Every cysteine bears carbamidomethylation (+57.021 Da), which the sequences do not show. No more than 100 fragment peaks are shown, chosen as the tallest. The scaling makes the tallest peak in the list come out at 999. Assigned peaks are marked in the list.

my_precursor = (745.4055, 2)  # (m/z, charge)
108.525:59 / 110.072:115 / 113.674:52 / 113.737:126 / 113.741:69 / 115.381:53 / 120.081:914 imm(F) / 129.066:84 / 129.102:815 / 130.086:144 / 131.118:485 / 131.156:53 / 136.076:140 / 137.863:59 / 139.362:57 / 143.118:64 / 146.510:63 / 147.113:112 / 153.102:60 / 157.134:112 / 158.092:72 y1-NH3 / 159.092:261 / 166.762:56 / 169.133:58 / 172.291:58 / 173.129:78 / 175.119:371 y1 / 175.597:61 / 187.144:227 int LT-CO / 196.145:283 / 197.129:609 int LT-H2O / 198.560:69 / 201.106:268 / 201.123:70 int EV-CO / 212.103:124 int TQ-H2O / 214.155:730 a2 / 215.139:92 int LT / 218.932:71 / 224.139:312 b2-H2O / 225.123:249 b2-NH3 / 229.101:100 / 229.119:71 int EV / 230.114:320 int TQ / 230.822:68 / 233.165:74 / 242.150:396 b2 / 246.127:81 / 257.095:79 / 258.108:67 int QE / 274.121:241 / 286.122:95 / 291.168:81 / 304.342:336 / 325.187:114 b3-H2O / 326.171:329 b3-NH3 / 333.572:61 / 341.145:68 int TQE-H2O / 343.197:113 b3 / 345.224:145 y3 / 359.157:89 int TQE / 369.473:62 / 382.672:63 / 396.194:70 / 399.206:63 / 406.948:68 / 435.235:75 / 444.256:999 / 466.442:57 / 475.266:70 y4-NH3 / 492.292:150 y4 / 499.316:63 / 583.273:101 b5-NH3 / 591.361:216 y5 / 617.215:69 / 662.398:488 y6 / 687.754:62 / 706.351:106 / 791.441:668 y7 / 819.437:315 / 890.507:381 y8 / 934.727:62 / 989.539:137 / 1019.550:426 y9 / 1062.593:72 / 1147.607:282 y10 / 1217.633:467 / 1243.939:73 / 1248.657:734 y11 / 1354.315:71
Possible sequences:
* QLTQEVEAVFGLR	99%
PTMs: none
Molecular formula: C66H108N18O21
Monoisotopic mass: 1488.7936 Da
Share of listed intensity explained: 52%
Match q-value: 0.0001
Precursor neutral mass: 1488.796 Da
Residues the ladder does not order: Q1-L2, G11-L12

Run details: Proteolysis was carried out with trypsin. Instrument: Q Exactive.